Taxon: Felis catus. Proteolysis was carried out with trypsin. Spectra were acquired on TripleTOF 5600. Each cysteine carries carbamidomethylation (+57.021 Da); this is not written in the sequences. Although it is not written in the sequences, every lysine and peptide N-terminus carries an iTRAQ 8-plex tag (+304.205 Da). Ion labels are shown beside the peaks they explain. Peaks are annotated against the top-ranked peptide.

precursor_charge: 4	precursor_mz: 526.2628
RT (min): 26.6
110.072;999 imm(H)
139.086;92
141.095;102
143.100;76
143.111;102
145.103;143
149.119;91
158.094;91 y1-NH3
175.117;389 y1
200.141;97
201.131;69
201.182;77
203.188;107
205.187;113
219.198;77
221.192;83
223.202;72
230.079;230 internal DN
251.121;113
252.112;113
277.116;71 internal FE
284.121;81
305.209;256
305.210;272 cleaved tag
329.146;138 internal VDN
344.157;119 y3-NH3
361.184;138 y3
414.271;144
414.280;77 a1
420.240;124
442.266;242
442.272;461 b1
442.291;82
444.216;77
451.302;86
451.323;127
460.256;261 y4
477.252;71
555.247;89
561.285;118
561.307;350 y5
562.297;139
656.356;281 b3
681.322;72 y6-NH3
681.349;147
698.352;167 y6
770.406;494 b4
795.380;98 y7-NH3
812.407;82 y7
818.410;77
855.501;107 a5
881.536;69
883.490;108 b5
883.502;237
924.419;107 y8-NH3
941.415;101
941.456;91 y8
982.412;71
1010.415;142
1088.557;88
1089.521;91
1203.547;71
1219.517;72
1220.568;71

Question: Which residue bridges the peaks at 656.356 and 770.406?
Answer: The observed gap, 114.050, agrees with the residue mass of asparagine (N), 114.043.

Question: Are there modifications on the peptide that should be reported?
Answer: None to report.

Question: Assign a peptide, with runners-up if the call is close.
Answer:
* HVDNIMFENHTVADR (confidence 99%)

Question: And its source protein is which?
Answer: NPL4 homolog, ubiquitin recognition factor (NPLOC4, A0ABI7ZIV0), residues 292 to 306.

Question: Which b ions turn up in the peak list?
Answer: b1, b3, b4 and b5.

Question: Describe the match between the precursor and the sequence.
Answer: From the calculated m/z, 526.2652, an error of -4.6 ppm follows.

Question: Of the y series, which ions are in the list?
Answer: y1, y3, y4, y5, y6, y7 and y8.